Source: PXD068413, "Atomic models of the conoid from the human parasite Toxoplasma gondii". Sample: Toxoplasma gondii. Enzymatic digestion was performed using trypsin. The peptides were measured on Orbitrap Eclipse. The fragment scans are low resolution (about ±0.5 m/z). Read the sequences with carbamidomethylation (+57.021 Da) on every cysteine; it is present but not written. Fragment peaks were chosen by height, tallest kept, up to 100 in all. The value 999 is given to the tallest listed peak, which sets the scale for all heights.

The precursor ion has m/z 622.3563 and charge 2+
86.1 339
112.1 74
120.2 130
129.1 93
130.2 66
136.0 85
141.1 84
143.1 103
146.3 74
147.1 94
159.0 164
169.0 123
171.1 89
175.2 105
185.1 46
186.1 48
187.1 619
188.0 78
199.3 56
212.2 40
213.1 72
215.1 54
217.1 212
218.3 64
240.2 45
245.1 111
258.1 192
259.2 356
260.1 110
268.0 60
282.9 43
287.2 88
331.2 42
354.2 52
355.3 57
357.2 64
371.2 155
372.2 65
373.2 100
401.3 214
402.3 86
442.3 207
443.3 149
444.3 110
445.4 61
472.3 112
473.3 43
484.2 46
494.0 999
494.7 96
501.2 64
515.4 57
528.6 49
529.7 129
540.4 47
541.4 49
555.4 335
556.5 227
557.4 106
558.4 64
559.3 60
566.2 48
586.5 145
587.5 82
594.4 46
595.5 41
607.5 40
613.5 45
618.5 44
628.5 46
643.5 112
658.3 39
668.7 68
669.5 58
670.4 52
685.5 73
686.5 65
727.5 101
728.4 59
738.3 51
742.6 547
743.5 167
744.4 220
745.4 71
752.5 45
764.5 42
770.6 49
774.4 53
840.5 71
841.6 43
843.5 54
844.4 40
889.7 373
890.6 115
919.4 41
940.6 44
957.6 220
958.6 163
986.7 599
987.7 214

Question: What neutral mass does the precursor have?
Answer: The calculation (m/z − 1.00728) × 2 returns 1242.698 Da.

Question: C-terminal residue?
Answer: Lysine [K].

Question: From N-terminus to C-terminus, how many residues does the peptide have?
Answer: 13 residues.

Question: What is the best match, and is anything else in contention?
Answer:
* DAAPFGVAIAALK - 0.99

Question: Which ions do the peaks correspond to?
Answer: 86.1 is immonium L/I | 120.2 is immonium F | 129.1 is y1-H2O+ | 147.1 is y1+ | 187.1 is b2+ | 240.2 is b3-H2O+ | 258.1 is b3+ | 331.2 is y3+ | 355.3 is b4+ | 484.2 is b5-H2O+ | 494.0 is y10++ | 515.4 is y5+ | 559.3 is b6+ | 586.5 is y6+ | 658.3 is b7+ | 685.5 is y7+ | 742.6 is y8+ | 743.5 is y8+ isotope | 889.7 is y9+ | 890.6 is y9+ isotope | 986.7 is y10+ | 987.7 is y10+ isotope